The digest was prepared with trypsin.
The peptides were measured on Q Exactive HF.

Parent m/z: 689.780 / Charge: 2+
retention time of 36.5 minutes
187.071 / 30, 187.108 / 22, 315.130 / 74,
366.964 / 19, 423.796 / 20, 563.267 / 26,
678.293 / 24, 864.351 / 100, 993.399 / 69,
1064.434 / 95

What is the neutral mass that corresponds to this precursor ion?
The calculation (m/z − 1.00728) × 2 returns 1377.545 Da.

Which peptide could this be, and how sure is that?
GEQAEADDEQMR
Estimated probability: 0.99

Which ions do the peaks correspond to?
864.351 -> y7; 1064.434 -> y9; 315.130 -> b3; 993.399 -> y8; 187.071 -> b2; 563.267 -> y4; 678.293 -> y5